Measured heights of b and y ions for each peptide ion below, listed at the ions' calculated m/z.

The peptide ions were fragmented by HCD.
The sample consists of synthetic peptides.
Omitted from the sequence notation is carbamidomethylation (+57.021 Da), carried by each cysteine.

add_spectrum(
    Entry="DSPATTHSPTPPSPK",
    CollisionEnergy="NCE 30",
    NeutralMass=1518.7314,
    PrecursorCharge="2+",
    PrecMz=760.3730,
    msms={
    147.113: (2, "y1"),
    203.066: (2, "b2"),
    244.166: (35, "y2"),
    300.119: (4, "b3"),
    331.198: (5, "y3"),
    371.156: (8, "b4"),
    428.250: (6, "y4"),
    472.204: (5, "b5"),
    474.251: (6, "y9++"),
    524.775: (5, "y10++"),
    525.303: (51, "y5"),
    573.251: (2, "b6"),
    575.299: (15, "y11++"),
    595.278: (6, "b12++"),
    610.817: (5, "y12++"),
    626.351: (1, "y6"),
    638.794: (2, "b13++"),
    659.344: (100, "y13++"),
    702.859: (39, "y14++"),
    710.310: (10, "b7"),
    723.404: (31, "y7"),
    797.342: (18, "b8"),
    810.436: (39, "y8"),
    947.495: (29, "y9"),
    995.443: (18, "b10"),
    1048.542: (22, "y10"),
    1149.590: (16, "y11"),
    1220.627: (7, "y12"),
    1276.580: (12, "b13")
}
)

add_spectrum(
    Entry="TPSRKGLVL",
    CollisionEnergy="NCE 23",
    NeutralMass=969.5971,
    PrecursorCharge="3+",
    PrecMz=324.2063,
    msms={
    132.102: (42, "y1"),
    199.108: (5, "b2"),
    231.170: (5, "y2"),
    286.140: (1, "b3"),
    314.182: (1, "b6++"),
    370.724: (12, "b7++"),
    386.756: (9, "y7++"),
    420.259: (30, "b8++"),
    435.282: (100, "y8++"),
    570.336: (1, "b5"),
    627.357: (2, "b6"),
    740.441: (6, "b7"),
    772.504: (2, "y7")
}
)

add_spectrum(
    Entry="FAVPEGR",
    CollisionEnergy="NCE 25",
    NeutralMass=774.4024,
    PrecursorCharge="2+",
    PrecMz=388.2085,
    msms={
    175.119: (6, "y1"),
    219.113: (61, "b2"),
    229.622: (15, "y4++"),
    232.140: (9, "y2"),
    279.156: (9, "y5++"),
    318.181: (6, "b3"),
    361.183: (4, "y3"),
    458.236: (100, "y4"),
    557.304: (25, "y5"),
    628.341: (13, "y6")
}
)

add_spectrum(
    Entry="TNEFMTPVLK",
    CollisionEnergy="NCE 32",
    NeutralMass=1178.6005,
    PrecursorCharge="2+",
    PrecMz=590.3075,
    msms={
    147.113: (17, "y1"),
    216.098: (90, "b2"),
    260.197: (30, "y2"),
    345.140: (38, "b3"),
    359.265: (4, "y3"),
    456.318: (100, "y4"),
    492.209: (5, "b4"),
    557.366: (51, "y5"),
    623.249: (1, "b5"),
    688.406: (77, "y6"),
    724.297: (1, "b6"),
    835.475: (71, "y7"),
    964.517: (56, "y8"),
    1078.560: (4, "y9")
}
)

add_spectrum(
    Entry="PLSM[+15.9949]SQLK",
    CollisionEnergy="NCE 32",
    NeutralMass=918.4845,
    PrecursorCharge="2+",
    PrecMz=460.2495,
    msms={
    147.113: (18, "y1"),
    211.144: (30, "b2"),
    260.197: (11, "y2"),
    298.176: (7, "b3"),
    355.181: (2, "y6++"),
    388.255: (4, "y3"),
    411.723: (2, "y7++"),
    445.212: (4, "b4"),
    475.287: (15, "y4"),
    532.244: (2, "b5"),
    622.323: (9, "y5"),
    660.302: (6, "b6"),
    709.355: (100, "y6"),
    773.386: (2, "b7"),
    822.439: (50, "y7")
}
)

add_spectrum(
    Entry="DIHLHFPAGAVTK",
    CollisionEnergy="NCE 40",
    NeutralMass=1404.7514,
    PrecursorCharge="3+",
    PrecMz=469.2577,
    msms={
    147.113: (32, "y1"),
    229.118: (3, "b2"),
    240.134: (4, "b4++"),
    248.160: (43, "y2"),
    308.664: (8, "b5++"),
    322.192: (27, "y7++"),
    347.229: (14, "y3"),
    366.177: (100, "b3"),
    382.198: (9, "b6++"),
    418.266: (5, "y4"),
    430.724: (2, "b7++"),
    464.256: (1, "y9++"),
    466.243: (3, "b8++"),
    475.287: (24, "y5"),
    479.261: (58, "b4"),
    494.754: (7, "b9++"),
    520.798: (1, "y10++"),
    530.272: (3, "b10++"),
    546.325: (37, "y6"),
    589.327: (8, "y11++"),
    616.320: (29, "b5"),
    643.377: (41, "y7"),
    763.389: (14, "b6"),
    790.446: (5, "y8"),
    927.505: (3, "y9"),
    988.500: (3, "b9"),
    1059.537: (1, "b10")
}
)